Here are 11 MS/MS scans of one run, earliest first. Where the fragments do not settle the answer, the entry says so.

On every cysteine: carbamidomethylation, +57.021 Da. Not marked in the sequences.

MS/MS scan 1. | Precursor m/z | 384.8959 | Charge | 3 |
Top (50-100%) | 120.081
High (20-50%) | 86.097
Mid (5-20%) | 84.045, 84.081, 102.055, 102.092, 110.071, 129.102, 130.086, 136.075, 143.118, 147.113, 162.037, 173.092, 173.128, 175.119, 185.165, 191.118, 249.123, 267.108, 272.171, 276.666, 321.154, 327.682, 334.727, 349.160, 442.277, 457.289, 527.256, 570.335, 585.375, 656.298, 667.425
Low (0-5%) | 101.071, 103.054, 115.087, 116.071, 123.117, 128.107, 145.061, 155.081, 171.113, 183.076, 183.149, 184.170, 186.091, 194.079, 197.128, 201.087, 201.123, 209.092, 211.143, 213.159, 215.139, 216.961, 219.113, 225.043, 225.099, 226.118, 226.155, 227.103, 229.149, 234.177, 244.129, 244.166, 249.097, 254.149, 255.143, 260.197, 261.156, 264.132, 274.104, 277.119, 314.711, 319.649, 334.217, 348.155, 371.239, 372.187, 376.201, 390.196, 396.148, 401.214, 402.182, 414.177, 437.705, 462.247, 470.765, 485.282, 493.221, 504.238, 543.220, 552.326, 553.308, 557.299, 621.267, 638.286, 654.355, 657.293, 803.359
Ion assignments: no ion series assigned
Interpretation: unidentified
Neutral mass: 1151.666 Da

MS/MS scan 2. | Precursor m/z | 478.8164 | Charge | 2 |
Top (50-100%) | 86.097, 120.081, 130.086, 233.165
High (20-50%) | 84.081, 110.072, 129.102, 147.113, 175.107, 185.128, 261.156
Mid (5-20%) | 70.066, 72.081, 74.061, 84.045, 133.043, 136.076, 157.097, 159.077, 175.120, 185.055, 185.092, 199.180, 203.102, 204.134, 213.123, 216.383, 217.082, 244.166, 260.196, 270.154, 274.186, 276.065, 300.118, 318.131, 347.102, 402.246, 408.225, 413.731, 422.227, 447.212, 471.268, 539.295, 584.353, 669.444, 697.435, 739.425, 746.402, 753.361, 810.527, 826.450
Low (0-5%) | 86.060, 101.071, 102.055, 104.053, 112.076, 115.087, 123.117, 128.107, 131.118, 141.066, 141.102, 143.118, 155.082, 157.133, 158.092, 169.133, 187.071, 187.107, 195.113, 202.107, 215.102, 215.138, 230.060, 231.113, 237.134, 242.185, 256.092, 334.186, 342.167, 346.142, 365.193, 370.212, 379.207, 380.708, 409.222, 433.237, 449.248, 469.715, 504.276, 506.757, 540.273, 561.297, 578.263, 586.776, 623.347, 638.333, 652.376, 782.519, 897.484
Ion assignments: 86.097 is immonium L/I, 130.086 is y(1)-NH3+, 129.102 is y(1)-H2O+, 147.113 is y(1)+, 84.081 is immonium K-NH3, 697.435 is b(6)+, 260.196 is y(2)+, 584.353 is b(5)+, 810.527 is b(7)+, 669.444 is a(6)+, 782.519 is a(7)+, 242.185 is b(2)+
Interpretation: KLARDLLK
Match confidence: 15%
Next best: RSNLLLLK - 10%
Different peptides fit this precursor.
Neutral mass: 955.618 Da
Probable co-eluting peptide: FICDASSLHQVR (3+), giving 175.120 is y(1)+, 274.186 is y(2)+, 402.246 is y(3)+, 739.425 is y(6)+, 826.450 is y(7)+, 897.484 is y(8)+

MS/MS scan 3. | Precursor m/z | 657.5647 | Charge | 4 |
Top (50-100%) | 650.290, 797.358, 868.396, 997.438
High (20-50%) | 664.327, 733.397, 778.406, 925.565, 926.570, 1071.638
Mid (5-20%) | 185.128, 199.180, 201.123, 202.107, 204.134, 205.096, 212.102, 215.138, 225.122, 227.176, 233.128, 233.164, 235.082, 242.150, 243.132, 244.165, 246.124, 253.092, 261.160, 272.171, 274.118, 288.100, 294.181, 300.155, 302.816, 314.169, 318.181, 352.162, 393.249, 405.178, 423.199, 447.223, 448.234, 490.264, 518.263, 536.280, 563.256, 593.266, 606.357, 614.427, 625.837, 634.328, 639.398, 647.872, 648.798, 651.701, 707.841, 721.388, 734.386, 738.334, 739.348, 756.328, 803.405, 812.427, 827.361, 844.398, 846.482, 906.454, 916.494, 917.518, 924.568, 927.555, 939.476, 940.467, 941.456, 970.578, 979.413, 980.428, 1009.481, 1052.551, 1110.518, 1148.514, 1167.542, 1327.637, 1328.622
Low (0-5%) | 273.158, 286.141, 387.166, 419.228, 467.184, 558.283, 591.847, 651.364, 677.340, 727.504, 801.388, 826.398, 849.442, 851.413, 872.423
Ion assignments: no ion series assigned
Interpretation: no confident match
Neutral mass: 2626.230 Da
Part of the spectrum fits: FGIEAFSDCLR (2+), giving 205.096 is b(2)+, 318.181 is b(3)+, 447.223 is b(4)+, 448.234 is y(3)+, 518.263 is b(5)+, 563.256 is y(4)+, 650.290 is y(5)+, 797.358 is y(6)+, 868.396 is y(7)+, 997.438 is y(8)+, 1110.518 is y(9)+, 1167.542 is y(10)+

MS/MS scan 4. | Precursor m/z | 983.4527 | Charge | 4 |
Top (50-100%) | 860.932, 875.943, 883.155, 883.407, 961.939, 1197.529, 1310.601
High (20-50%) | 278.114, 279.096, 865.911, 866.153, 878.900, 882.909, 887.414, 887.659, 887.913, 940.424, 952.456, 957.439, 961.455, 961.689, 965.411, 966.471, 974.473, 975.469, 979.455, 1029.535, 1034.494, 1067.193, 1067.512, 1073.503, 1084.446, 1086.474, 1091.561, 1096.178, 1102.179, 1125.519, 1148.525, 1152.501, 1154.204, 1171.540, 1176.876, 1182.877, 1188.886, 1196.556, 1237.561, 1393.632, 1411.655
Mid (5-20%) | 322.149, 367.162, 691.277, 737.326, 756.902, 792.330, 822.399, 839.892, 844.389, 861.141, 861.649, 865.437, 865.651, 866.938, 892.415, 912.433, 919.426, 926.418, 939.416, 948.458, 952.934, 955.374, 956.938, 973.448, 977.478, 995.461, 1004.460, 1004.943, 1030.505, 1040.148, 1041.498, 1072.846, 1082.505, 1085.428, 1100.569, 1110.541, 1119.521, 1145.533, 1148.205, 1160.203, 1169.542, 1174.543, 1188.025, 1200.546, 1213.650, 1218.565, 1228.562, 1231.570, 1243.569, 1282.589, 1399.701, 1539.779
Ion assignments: 1197.529 is b(10)+, 1310.601 is b(11)+, 1152.501 is y(12)+, 1084.446 is b(9)+, 1411.655 is b(12)+, 279.096 is b(2)+, 1393.632 is b(12)-H2O+, 1196.556 is y(23)++, 1188.886 is b(33)+++, 691.277 is b(6)+, 1188.025 is y(23)-NH3++, 792.330 is b(7)+, 367.162 is y(3)+, 1072.846 is b(29)+++, 1110.541 is b(19)++
Interpretation: DYFGAHTYELLTKPGEFIHTNWTGHGGSVSSSSYNA
Match confidence: 90%
Precursor mass error: -2.7 ppm
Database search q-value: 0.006
Neutral mass: 3929.782 Da

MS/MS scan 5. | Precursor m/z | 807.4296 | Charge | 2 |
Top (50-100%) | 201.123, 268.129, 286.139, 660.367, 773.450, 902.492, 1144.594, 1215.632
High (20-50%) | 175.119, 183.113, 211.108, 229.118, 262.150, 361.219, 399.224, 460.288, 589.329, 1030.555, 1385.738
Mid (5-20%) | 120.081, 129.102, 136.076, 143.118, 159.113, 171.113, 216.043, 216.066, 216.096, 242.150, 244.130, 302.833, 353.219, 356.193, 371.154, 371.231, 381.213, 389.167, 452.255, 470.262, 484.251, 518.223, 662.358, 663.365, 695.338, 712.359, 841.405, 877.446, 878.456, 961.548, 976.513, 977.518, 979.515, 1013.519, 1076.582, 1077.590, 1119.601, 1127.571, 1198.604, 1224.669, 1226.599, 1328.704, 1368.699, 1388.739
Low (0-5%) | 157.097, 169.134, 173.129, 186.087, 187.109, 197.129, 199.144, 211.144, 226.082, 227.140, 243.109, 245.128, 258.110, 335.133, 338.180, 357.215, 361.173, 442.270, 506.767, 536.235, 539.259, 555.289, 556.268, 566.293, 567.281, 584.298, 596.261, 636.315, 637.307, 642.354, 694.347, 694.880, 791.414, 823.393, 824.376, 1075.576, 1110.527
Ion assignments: no ion series assigned
Interpretation: none found
Neutral mass: 1612.845 Da

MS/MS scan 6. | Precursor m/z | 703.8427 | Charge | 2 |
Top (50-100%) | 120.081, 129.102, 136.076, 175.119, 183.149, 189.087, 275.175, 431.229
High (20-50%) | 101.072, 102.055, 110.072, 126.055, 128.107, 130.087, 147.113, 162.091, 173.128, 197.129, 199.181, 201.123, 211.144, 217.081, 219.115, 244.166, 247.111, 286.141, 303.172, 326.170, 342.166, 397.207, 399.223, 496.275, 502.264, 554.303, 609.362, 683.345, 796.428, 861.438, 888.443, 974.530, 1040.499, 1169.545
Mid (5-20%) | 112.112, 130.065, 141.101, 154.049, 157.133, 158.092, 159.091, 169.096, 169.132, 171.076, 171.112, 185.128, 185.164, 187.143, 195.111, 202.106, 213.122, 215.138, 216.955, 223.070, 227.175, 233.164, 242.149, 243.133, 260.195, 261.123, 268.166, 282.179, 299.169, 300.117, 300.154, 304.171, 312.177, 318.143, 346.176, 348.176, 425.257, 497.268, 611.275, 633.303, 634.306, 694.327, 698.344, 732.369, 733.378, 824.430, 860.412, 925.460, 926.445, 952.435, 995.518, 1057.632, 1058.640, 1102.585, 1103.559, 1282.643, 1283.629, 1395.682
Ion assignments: no ion series assigned
Interpretation: no confident match
Neutral mass: 1405.671 Da

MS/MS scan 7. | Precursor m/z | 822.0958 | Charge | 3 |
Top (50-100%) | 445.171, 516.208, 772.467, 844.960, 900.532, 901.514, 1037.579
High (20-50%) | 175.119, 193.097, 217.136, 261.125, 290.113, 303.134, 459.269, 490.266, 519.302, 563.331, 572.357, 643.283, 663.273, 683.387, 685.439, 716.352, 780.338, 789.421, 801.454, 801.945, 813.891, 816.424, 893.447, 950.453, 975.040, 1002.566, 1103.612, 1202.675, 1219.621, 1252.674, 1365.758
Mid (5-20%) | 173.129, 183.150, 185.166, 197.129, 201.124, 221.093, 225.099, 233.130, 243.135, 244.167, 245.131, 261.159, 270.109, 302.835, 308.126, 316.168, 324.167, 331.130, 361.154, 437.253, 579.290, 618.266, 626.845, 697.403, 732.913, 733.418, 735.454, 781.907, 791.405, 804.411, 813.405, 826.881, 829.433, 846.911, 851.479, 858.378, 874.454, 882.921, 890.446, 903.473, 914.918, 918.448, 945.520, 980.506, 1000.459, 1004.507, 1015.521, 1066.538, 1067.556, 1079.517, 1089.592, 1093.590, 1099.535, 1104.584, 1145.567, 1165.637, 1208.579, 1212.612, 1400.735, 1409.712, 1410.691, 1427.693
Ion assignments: no ion series assigned
Interpretation: none found
Neutral mass: 2463.266 Da

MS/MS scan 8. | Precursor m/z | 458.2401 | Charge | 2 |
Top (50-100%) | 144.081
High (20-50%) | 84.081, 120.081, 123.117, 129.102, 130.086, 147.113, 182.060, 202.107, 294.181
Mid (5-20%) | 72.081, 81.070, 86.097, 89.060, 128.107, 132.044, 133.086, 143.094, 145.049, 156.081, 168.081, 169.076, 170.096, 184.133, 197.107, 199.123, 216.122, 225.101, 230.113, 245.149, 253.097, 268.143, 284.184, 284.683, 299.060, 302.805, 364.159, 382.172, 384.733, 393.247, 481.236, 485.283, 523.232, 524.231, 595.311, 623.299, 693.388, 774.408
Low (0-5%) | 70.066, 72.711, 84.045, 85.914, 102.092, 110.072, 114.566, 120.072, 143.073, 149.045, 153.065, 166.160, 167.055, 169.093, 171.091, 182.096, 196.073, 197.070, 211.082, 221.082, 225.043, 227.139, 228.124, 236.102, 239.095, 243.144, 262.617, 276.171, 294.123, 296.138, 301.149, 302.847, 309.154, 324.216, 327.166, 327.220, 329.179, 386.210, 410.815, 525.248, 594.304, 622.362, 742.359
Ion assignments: no ion series assigned
Interpretation: no confident match
Neutral mass: 914.466 Da

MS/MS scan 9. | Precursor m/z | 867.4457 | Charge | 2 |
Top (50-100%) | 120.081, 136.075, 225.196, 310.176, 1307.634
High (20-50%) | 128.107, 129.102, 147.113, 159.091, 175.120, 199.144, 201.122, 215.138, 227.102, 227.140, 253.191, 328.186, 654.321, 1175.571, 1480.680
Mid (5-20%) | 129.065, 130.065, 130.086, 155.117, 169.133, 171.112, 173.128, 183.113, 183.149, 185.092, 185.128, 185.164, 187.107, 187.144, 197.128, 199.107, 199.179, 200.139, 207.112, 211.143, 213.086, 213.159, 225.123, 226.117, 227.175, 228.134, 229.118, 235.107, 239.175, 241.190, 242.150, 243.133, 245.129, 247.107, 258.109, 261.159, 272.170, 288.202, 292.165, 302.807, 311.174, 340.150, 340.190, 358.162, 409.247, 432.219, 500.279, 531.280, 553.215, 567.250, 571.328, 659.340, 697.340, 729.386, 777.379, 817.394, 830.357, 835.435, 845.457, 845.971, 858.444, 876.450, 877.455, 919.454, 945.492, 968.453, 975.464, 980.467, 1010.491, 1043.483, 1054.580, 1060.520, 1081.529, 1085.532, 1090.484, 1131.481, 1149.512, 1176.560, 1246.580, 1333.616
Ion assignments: no ion series assigned
Interpretation: no reliable match
Neutral mass: 1732.877 Da

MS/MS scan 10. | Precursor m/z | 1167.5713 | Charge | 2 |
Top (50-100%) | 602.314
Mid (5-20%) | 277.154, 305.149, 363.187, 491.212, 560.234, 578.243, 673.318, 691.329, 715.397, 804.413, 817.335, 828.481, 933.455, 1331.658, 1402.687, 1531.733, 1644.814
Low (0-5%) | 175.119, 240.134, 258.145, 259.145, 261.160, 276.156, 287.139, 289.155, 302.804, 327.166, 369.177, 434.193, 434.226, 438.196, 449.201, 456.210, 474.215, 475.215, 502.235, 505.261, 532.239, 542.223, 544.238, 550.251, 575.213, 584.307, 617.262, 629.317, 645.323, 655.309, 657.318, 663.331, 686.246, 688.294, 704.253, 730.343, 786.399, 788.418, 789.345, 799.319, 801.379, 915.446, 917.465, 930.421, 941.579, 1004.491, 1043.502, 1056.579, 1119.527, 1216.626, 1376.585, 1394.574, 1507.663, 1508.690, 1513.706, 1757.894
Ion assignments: no ion series assigned
Interpretation: not identified
Neutral mass: 2333.128 Da

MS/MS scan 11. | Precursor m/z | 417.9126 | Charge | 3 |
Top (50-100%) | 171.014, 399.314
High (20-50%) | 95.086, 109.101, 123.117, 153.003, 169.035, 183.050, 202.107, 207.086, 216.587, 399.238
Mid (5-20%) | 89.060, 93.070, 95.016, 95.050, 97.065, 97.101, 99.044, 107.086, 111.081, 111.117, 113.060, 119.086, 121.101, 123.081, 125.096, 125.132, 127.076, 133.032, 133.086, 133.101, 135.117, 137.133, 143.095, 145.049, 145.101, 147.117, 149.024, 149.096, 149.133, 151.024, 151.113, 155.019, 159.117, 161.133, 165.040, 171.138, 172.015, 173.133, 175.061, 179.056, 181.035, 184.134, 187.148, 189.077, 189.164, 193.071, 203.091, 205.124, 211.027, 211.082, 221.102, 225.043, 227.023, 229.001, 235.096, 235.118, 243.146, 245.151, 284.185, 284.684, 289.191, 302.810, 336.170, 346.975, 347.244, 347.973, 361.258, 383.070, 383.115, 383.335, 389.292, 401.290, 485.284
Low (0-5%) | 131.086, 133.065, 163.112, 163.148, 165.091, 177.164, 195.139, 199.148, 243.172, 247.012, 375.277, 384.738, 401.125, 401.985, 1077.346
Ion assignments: no ion series assigned
Interpretation: no confident match
Neutral mass: 1250.716 Da

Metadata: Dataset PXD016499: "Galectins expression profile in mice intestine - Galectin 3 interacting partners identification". Taxonomy: Mus musculus. Jejunum enterocyte lysates (Triton X-100/NP40); lactose-agarose pull-down with on-bead trypsin/LysC digestion, or Gal3-His Ni-NTA pull-down, SDS-PAGE band, in-gel digestion, StageTip desalting; nanoLC-MS/MS on Q Exactive HF-X or Orbitrap Fusion. Experimental condition: strain: C57BL/6; material: jejunum enterocytes. For digestion, trypsin was used. Fragmentation: HCD.